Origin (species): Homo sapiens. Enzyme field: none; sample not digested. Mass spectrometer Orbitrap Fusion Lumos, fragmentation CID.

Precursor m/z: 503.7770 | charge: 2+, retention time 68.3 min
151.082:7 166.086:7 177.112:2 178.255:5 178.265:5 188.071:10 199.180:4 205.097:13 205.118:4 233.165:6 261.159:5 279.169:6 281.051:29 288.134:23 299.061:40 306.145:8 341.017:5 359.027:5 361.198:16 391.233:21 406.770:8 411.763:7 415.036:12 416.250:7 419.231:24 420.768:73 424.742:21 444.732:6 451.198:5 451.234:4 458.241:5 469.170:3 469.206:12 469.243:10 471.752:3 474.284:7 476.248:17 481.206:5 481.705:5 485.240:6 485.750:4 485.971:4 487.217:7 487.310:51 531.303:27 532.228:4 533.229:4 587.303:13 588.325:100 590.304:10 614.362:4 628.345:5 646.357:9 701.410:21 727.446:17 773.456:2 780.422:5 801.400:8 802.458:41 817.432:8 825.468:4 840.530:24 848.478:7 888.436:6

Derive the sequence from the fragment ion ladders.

For the precursor at m/z 503.7770 in charge state 2+, the neutral mass is 1005.539 Da.

y ladder, read from the C-terminal end, beginning with water plus a proton (19.018):
y1 205.097: +186.079 = W
y2 361.198: +156.101 = R
y3 474.284: +113.086 = L/I
y4 531.303: +57.019 = G
y5 588.325: +57.022 = G
y6 701.410: +113.085 = L/I
y7 848.478: +147.068 = F
Delta (MH+ - last y): 158.07 = a gap consistent with A + S, or G + T

b ladder from the N-terminus, baseline proton = 1.007:
b? 306.145: +305.138 = a stretch of undetermined residues
b? 419.231: +113.086 = L/I
b? 476.248: +57.017 = G
b? 646.357: +170.109 = a gap consistent with A + V, or G + L/I
b? 802.458: +156.101 = R
From the final b ion to the whole peptide (MH+ minus water): 186.08 = W

From these steps alone: <gap 158.07>FLGGLRW. Leu and Ile weigh the same, so both are written L.

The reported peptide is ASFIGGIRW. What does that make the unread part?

AS weighs 158.069, for the gap of 158.07.
Whole peptide: calculated 1005.540 Da, measured 1005.539.

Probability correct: 0.99
Fragment matches:
* 205.097 = y1
* 361.198 = y2
* 474.284 = y3
* 531.303 = y4
* 588.325 = y5
* 701.410 = y6
* 848.478 = y7
* 424.742 = y7^2
* 306.145 = b3
* 419.231 = b4
* 476.248 = b5
* 646.357 = b7
* 802.458 = b8
* 288.134 = b3-18
* 458.241 = b5-18
* 628.345 = b7-18
* 391.233 = a4
* 233.165 = FI-28 internal
* 261.159 = FI internal